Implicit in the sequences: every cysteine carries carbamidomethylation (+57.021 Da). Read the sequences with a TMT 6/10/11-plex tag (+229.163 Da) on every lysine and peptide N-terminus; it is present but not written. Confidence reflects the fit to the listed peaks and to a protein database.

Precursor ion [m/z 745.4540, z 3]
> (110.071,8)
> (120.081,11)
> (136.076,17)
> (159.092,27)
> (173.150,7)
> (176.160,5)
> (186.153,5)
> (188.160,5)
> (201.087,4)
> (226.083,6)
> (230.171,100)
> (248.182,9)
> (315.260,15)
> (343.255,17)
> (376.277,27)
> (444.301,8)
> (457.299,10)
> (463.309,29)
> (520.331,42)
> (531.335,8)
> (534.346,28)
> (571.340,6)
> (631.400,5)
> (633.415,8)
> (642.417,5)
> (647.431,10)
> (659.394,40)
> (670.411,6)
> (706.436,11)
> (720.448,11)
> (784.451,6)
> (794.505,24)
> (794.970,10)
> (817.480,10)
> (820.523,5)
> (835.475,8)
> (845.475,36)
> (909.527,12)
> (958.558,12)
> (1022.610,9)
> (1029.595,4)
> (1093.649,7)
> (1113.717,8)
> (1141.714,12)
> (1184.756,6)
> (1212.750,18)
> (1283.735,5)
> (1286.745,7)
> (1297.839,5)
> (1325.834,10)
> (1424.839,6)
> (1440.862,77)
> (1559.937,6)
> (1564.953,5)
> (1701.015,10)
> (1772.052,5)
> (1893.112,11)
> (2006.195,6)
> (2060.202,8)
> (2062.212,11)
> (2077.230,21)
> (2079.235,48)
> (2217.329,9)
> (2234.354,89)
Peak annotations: 376.277 y1 +K; 463.309 y2 +S; 534.346 y3 +A; 647.431 y4 +I; 794.505 y5 +F; 909.527 y6 +D; 1022.610 y7 +L; 1093.649 y8 +A; 1564.953 y10 +NK; 343.255 b1 +I; 457.299 b2 +N; 571.340 b3 +N; 670.411 b4 +V; 784.451 b5 +N; 1141.714 b6 +K; 1212.750 b7 +A; 1325.834 b8 +L; 1440.862 b9 +D; 1701.015 b11 +FI; 1772.052 b12 +A; 315.260 a1; 642.417 a4; 1113.717 a6; 1184.756 a7; 1297.839 a8; 2234.354 parent; 120.081 imm(F); 230.171 tag ion
Call: INNVNKALDFIASK [confident]
Precursor mass error: -0.1 ppm
Intensity explained: 56%
Bond coverage: 13 of 13
Organism: Homo sapiens
Measured neutral mass: 2233.340 Da
Order not fixed by the main ion series: none

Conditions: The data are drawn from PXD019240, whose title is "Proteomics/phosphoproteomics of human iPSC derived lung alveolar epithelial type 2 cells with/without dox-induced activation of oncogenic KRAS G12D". Derived from Homo sapiens. The sample: strain: iPSC line with NKX2-1 GFP and SFTPC tdTomato reporters; material: iPSC-derived alveolar epithelial type 2 cells; genotype: doxycycline-inducible KRAS G12D in AAVS1; extract: whole proteome; tmt mix: doxycycline vs vehicle. Cleaved with trypsin. The experiment used Q Exactive HF-X as its mass spectrometer. Charge deconvolution was applied to those fragments whose charge was readable.